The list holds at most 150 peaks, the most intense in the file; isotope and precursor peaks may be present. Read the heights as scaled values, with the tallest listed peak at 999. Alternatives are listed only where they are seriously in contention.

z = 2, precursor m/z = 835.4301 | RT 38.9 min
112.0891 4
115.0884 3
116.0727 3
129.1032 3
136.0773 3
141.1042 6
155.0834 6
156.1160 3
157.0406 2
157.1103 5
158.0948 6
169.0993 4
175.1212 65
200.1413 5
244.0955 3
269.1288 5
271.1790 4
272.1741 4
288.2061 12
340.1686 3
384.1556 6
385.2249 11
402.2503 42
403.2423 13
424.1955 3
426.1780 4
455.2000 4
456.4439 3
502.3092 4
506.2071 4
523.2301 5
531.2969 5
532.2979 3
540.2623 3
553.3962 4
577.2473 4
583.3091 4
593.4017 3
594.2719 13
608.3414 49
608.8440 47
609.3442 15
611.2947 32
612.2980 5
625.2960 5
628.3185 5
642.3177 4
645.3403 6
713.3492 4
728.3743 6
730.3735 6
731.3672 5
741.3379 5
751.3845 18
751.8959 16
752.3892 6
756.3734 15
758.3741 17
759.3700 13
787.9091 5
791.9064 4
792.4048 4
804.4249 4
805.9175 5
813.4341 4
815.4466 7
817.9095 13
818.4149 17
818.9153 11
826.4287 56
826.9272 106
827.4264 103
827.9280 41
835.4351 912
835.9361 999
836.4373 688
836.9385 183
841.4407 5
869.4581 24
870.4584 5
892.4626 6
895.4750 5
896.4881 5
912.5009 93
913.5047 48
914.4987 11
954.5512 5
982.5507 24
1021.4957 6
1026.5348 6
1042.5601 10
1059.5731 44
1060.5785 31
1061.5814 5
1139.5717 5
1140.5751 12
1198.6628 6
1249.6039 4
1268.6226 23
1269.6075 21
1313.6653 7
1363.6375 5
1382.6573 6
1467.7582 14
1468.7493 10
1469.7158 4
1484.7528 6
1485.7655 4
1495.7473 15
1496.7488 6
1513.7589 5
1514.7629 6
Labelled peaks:
* 175.1212 = y1
* 288.2061 = y2
* 402.2503 = y3
* 531.2969 = y4
* 645.3403 = y5
* 815.4466 = y7
* 912.5009 = y8
* 1059.5731 = y9
* 608.3414 = y10++
* 751.3845 = y13++
* 169.0993 = b2
* 340.1686 = b4
* 611.2947 = b6
* 758.3741 = b7
* 1139.5717 = b11
* 1268.6226 = b12
* 1382.6573 = b13
* 1495.7473 = b14
* 157.1103 = y1-H2O
* 158.0948 = y1-NH3
* 271.1790 = y2-NH3
* 385.2249 = y3-NH3
* 628.3185 = y5-NH3
* 895.4750 = y8-NH3
* 1313.6653 = y11-NH3
* 1484.7528 = y13-NH3
* 594.2719 = b6-NH3
* 741.3379 = b7-NH3
* 141.1042 = a2
* 730.3735 = a7
* 1467.7582 = a14
* 826.4287 = precursor-H2O++
* 826.9272 = precursor-NH3++
* 835.4351 = precursor++
* 155.0834 = internal PG
* 244.0955 = internal NE
* 269.1288 = internal PGN
* 384.1556 = internal PGND
* 540.2623 = internal PGNDR
* 112.0891 = imm(R-NH3)
* 532.2979 = y4 M+1
* 608.8440 = y10++ M+1
* 609.3442 = y10++ M+2
* 612.2980 = b6 M+1
* 827.4264 = precursor-NH3++ M+1
* 827.9280 = precursor-NH3++ M+2
* 835.9361 = precursor++ M+1
* 836.4373 = precursor++ M+2
* 836.9385 = precursor++ M+3
* 913.5047 = y8 M+1
* 1060.5785 = y9 M+1
* 1061.5814 = y9 M+2
* 1468.7493 = a14 M+1
* 1485.7655 = y13-NH3 M+1
* 1496.7488 = b14 M+1
Candidate: APGNDRFPGLNENLR
Confidence: 99%
Also possible: none close
Modified residues: none
Mass error: +7.4 ppm
Share of listed intensity explained: 91%
Species: Homo sapiens
Precursor neutral mass: 1668.846 Da
Order not shown by the fragments: A1-P2, G3-N4, G9-L10

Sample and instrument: Taxonomy: Homo sapiens. Proteolytic enzyme: trypsin. Fragmentation: HCD.